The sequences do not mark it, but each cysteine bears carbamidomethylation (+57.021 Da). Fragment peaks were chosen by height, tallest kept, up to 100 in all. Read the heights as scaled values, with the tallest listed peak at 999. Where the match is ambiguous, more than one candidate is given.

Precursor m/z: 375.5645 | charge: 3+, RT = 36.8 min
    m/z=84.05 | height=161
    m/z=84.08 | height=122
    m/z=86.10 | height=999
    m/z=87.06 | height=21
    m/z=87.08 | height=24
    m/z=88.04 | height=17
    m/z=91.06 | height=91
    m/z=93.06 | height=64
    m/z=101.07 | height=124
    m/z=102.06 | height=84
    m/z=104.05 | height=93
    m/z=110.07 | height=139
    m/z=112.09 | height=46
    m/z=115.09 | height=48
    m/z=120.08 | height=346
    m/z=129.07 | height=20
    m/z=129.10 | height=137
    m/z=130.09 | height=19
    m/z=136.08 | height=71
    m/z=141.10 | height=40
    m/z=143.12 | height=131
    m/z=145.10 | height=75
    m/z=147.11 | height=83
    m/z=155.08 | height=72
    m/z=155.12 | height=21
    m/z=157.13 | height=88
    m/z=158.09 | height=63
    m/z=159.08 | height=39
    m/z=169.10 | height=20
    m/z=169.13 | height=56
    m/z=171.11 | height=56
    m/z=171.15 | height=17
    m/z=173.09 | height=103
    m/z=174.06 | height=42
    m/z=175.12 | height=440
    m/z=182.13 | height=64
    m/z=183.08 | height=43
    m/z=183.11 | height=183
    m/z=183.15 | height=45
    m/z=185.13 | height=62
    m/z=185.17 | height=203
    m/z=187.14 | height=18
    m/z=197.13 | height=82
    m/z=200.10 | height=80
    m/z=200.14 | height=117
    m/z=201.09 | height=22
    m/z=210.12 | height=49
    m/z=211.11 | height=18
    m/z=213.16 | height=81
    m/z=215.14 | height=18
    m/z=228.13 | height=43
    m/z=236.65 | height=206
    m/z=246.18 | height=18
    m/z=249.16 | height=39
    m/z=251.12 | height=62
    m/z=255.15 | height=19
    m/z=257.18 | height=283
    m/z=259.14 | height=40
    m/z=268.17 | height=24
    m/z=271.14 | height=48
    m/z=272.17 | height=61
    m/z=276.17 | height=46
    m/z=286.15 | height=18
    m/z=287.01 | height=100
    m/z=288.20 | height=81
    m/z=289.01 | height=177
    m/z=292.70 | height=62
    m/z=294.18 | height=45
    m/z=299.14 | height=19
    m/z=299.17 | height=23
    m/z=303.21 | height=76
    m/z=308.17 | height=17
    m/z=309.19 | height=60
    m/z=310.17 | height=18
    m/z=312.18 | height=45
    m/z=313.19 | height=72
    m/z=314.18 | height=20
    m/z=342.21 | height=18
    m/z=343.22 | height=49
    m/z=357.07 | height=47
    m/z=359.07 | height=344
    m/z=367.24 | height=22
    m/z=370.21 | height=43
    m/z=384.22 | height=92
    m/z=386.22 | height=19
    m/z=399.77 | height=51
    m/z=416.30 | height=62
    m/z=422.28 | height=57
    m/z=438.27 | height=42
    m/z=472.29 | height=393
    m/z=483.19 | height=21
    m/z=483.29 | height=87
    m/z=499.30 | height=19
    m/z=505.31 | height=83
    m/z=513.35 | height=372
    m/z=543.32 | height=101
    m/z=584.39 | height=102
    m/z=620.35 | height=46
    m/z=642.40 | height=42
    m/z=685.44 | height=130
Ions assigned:
y1	175.12
y2	276.17
y4	472.29
y4^2+	236.65
y5	543.32
y5^2+	272.17
y6	642.40
b2	185.13
b3	313.19
b4	384.22
b5	483.29
y1-17	158.09
y2-17	259.14
y4-17^2+	228.13
a2	157.13
internal VAP	268.17
internal AQA	271.14
internal QAV	299.17
internal VVAP	367.24
internal AQAV	370.21
Q-17 immonium	84.05
L/I immonium	86.10
Q immonium	101.07
R-17 immonium	112.09
Possible peptides:
  IAQAVVAPVTR (confidence 99%)
Modified residues: none
Calculated mass: 1123.6713 Da
Error: +0.3 ppm
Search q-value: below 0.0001
Protein match: Deoxyuridine 5'-triphosphate nucleotidohydrolase (dut, A1B3E5)
Position in protein: 118-128
Organism: Paracoccus denitrificans
Neutral mass: 1123.672 Da
Order not fixed by the main ion series: I1-A2, P8-V9

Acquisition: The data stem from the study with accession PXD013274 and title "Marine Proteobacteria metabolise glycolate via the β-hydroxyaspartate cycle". The sample comes from Paracoccus denitrificans PD1222. Experimental condition: strain: PD1222; material: cells; time: mid-exponential phase; extract: SDS lysate, tryptic peptides (SP3). Digested with trypsin. The mass spectrometer was Q Exactive.